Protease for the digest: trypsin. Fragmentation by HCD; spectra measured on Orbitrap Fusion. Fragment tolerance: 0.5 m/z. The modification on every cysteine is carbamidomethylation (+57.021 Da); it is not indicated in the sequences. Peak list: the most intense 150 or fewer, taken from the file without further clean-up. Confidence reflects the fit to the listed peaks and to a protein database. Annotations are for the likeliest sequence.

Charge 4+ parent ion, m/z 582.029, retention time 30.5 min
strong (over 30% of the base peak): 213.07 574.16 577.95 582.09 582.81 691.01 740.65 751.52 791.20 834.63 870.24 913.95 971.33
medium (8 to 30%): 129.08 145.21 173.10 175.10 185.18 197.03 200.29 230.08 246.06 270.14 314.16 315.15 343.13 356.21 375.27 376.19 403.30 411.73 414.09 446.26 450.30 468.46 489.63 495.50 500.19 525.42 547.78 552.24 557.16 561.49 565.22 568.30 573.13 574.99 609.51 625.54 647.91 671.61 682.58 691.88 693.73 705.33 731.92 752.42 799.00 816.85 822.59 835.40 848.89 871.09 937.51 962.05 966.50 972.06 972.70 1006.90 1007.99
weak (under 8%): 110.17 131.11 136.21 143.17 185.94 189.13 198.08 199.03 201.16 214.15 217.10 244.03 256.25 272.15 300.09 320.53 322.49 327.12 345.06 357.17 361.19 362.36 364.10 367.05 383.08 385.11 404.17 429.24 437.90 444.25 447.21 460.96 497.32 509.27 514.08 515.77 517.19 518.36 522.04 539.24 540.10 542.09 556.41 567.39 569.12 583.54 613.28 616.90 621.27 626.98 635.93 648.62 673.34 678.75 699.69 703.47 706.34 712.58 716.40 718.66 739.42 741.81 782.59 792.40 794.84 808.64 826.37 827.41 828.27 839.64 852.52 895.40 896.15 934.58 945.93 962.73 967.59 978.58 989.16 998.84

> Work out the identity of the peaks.
* 834.63 = y(15)++
* 691.01 = y(12)++
* 971.33 = y(18)++
* 213.07 = b(2)
* 870.24 = y(16)++
* 740.65 = y(13)++
* 574.16 = y(5)
* 791.20 = y(14)++
* 446.26 = y(4)
* 246.06 = y(2)
* 356.21 = y(6)++
* 314.16 = b(3)
* 175.10 = y(1)
* 500.19 = b(5)
* 625.54 = y(11)++
* 574.99 = y(5) 13C
* 799.00 = b(16)-H2O++
* 375.27 = y(3)
* 447.21 = y(4) 13C
* 385.11 = b(4)
* 978.58 = y(9)

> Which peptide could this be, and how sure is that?
PDTADSASTVMDRPVAHQAEAR
ID confidence: firm, 99%

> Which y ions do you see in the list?
y1, y2, y3, y4, y5, y6, y9, y11, y12, y13, y14, y15, y16 and y18.